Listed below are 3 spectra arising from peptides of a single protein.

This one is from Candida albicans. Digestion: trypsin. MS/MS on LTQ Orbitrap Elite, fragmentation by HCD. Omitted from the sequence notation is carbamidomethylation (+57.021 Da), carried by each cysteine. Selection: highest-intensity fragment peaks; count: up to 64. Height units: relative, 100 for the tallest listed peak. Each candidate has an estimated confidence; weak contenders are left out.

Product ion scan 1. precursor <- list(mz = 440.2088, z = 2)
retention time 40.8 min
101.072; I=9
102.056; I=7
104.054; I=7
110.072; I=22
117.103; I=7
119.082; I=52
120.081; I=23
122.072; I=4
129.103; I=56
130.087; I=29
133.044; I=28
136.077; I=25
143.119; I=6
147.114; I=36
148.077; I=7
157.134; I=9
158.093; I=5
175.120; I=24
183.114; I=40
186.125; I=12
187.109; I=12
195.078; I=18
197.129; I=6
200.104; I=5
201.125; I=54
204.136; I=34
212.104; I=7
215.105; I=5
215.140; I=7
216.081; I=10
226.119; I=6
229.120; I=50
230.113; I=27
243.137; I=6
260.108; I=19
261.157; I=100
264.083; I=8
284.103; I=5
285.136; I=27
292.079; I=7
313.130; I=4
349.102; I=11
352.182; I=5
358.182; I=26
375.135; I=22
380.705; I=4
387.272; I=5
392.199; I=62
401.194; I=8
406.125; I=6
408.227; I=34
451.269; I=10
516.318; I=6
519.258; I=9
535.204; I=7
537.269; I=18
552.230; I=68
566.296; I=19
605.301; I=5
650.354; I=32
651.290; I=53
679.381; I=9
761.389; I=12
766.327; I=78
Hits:
* LDVCMGGK, probability 0.99
Peak identities: 104.054 (imm. M) | 129.103 (y1-H2O) | 130.087 (y1-NH3) | 133.044 (imm. C(cam)) | 147.114 (y1) | 186.125 (y2-H2O) | 187.109 (y2-NH3) | 201.125 (a2) | 204.136 (y2) | 215.105 (int. DV) | 229.120 (b2) | 260.108 (int. VC) | 261.157 (y3) | 264.083 (int. CM-CO) | 292.079 (int. CM) | 349.102 (int. CMG) | 375.135 (int. DVC) | 392.199 (y4) | 406.125 (int. CMGG) | 535.204 (y5-NH3) | 552.230 (y5) | 766.327 (y7)

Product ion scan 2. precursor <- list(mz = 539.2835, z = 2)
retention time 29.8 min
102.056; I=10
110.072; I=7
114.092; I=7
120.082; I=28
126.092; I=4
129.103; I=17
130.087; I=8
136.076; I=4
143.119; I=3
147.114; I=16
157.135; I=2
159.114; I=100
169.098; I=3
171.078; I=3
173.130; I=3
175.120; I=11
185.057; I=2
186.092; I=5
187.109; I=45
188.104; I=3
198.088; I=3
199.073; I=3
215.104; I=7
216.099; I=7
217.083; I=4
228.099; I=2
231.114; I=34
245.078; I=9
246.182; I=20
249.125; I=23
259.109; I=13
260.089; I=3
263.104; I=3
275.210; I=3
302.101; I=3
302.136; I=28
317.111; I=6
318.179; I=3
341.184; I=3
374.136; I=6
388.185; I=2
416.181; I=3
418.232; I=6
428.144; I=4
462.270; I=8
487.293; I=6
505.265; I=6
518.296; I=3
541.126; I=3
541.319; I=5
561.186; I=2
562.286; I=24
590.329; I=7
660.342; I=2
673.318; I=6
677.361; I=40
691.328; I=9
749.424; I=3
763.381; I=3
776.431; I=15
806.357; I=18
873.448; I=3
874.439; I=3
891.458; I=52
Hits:
* SVDVSQSTVR, probability 0.99
Peak identities: 159.114 (a2) | 169.098 (b2-H2O) | 175.120 (y1) | 187.109 (b2) | 188.104 (int. SQ-CO) | 198.088 (int. SQ-H2O) | 215.104 (int. VD) | 216.099 (int. SQ) | 302.136 (b3) | 462.270 (y4) | 590.329 (y5) | 677.361 (y6) | 776.431 (y7) | 873.448 (y8-H2O) | 874.439 (y8-NH3) | 891.458 (y8)

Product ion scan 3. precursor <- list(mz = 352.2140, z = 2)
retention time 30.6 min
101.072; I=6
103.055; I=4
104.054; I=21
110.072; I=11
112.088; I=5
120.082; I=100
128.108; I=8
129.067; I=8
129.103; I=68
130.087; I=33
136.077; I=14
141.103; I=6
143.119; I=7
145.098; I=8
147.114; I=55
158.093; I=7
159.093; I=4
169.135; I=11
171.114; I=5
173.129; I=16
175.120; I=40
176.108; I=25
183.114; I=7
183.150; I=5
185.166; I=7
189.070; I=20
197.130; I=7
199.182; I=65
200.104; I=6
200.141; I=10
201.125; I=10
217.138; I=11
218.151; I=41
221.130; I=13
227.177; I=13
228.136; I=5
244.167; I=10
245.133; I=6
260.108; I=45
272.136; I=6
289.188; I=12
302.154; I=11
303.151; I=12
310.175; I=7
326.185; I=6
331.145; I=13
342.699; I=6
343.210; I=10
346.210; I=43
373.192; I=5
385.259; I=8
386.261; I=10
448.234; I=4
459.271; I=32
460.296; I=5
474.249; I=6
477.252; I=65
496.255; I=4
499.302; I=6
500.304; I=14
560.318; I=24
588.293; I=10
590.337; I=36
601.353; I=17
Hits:
* ILMGAAK, probability 0.99
Peak identities: 104.054 (imm. M) | 129.103 (y1-H2O) | 130.087 (y1-NH3) | 147.114 (y1) | 199.182 (a2) | 200.104 (int. GAA) | 200.141 (y2-H2O) | 201.125 (y2-NH3) | 218.151 (y2) | 227.177 (b2) | 260.108 (int. MGA) | 289.188 (y3) | 302.154 (int. LMG) | 331.145 (int. MGAA) | 343.210 (parent-H2O++) | 346.210 (y4) | 373.192 (int. LMGA) | 477.252 (y5) | 590.337 (y6)

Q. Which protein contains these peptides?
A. I-AAA protease (YME1, A0A1D8PME0).

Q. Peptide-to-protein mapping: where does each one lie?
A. SVDVSQSTVR (214-223), ILMGAAK (462-468), LDVCMGGK (536-543).

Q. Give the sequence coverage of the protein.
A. 25/687 residues (4%).